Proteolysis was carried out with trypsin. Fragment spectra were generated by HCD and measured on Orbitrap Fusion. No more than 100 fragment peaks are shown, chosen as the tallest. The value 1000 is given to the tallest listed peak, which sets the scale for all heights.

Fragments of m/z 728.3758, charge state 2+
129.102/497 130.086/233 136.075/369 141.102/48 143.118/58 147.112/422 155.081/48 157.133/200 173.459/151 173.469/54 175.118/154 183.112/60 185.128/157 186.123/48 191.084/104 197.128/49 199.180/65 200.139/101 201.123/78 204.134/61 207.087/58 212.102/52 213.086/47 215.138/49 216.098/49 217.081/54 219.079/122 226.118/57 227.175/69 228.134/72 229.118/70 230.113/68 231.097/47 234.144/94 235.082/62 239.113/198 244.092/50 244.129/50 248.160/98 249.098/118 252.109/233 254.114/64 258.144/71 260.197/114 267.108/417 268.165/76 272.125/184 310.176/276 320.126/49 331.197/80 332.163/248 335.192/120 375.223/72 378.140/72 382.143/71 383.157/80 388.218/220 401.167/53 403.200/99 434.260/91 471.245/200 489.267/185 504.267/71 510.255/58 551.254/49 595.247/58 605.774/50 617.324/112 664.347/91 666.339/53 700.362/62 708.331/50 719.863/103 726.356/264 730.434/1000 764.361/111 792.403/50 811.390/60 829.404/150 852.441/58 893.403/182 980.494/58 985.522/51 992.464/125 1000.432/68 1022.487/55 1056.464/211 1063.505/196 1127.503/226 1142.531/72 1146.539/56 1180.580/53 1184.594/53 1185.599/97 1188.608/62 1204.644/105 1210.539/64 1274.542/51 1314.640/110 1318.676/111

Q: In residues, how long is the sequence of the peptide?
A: It contains 13 residues.

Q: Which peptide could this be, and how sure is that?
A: HNGELIQTEVSTK (99%)

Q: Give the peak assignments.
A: 129.102 y(1)-H2O | 130.086 y(1)-NH3 | 147.112 y(1) | 235.082 b(2)-NH3 | 248.160 y(2) | 252.109 b(2) | 335.192 y(3) | 434.260 y(4) | 551.254 b(5) | 664.347 b(6) | 719.863 parent-NH3++ | 792.403 b(7) | 1022.487 b(9) | 1204.644 y(11) | 1318.676 y(12)

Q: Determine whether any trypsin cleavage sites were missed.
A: No site was missed.

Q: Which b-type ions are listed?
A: b2, b5, b6, b7 and b9.

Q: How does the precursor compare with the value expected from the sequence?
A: The error is +0.4 ppm relative to the theoretical m/z of 728.3755.